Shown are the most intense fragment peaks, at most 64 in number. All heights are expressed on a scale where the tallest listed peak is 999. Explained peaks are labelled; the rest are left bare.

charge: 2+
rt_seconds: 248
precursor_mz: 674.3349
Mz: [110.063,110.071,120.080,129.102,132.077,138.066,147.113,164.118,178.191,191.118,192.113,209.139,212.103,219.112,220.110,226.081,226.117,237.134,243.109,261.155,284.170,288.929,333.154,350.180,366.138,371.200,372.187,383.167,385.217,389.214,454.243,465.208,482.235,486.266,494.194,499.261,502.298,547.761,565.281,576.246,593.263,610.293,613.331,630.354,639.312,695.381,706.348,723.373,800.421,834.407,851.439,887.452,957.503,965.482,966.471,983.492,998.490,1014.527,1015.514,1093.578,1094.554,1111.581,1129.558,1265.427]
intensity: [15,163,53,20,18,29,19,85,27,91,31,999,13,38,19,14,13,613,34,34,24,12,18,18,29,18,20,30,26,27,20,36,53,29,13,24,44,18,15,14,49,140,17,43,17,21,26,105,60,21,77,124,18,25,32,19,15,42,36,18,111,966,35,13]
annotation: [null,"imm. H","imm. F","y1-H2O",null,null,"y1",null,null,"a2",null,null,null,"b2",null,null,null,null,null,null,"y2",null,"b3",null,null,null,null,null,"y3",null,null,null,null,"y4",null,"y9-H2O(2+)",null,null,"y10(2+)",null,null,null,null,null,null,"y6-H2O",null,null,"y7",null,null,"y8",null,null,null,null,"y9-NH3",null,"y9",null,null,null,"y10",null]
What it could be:
1. AFNQSSNLTTHK, very strong, 99%
Mods: none | Formula: C57H90N18O20 | Monoisotopic mass: 1346.6579 Da | Bonds covered: 8 of 11 | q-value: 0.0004

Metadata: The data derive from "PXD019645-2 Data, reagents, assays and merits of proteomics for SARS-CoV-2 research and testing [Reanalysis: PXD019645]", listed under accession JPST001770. Digestion was done with trypsin. Instrument of acquisition: Orbitrap Fusion Lumos.